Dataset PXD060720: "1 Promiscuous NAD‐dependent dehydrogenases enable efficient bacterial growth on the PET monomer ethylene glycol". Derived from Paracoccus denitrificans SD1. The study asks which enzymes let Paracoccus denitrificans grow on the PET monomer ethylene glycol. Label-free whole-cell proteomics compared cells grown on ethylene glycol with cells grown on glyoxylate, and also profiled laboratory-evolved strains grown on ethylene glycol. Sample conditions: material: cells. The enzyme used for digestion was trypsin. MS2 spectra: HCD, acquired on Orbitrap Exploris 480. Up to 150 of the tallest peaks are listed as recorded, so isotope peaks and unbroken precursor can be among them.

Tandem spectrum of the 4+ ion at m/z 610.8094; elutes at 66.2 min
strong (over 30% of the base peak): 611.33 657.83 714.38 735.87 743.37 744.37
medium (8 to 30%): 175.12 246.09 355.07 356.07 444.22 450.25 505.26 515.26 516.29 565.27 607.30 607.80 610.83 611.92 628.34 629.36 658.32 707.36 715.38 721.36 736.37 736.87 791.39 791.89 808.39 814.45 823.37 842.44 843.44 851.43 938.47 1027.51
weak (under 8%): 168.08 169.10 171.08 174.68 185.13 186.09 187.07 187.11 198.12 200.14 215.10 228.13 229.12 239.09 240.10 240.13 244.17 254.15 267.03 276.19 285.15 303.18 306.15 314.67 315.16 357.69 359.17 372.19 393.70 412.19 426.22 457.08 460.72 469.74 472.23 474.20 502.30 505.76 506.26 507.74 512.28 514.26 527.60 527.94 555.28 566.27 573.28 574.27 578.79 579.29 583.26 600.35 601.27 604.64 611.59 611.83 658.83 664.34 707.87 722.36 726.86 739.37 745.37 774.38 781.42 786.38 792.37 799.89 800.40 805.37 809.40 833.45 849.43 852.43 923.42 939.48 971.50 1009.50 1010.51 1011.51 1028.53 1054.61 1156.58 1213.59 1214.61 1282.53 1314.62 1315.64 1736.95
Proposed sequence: RATDALDVQGVTGFASHPDVLDR
How sure: 0.99
Theoretical neutral mass: 2439.2142 Da; Error: -2.4 ppm; Matched intensity: 68%; Backbone bonds with an ion: 16 of 22; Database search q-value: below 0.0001; Residues whose order the peaks leave open: R1-D4, P18-D19, V20-D22
Marked peaks: y1 = 175.12, internal AL = 185.13, internal QG = 186.09, internal DA = 187.07, internal DV-CO = 187.11, internal VQ-CO = 200.14, internal DV = 215.10, internal VQ = 228.13, internal LD = 229.12, internal VQG = 285.15, internal TGF = 306.15, b6 2+ = 314.67, internal GVTG = 315.16, y6 2+ = 357.69, b7 2+ = 372.19, y7 2+ = 426.22, b4 = 444.22, y8 2+ = 469.74, y4 = 502.30, y9 2+ = 505.26, y9 2+ isotope = 505.76, y9 2+ 2nd isotope = 506.26, b10 2+ = 514.26, b5 = 515.26, b11-NH3 2+ = 555.28, y10 2+ = 578.79, a6 = 600.35, y11 2+ = 607.30, y11 2+ isotope = 607.80, b6 = 628.34, y12 2+ = 657.83, y12 2+ isotope = 658.32, y12 2+ 2nd isotope = 658.83, y13 2+ = 707.36, y13 2+ isotope = 707.87, y6 = 714.38, y6 isotope = 715.38, y14-H2O 2+ = 726.86, y14 2+ = 735.87, y14 2+ isotope = 736.37, y14 2+ 2nd isotope = 736.87, b7 = 743.37, b7 isotope = 744.37, b7 2nd isotope = 745.37, y15-NH3 2+ = 791.39, y15-NH3 2+ isotope = 791.89, y15 2+ = 799.89, y15 2+ isotope = 800.40, b8 = 842.44, b8 isotope = 843.44, y16 2+ = 849.43, y7 = 851.43, y7 isotope = 852.43, y8 = 938.47, y8 isotope = 939.48, y9 = 1009.50, y9 isotope = 1010.51, y9 2nd isotope = 1011.51, b10 = 1027.51, y10 = 1156.58, y11 = 1213.59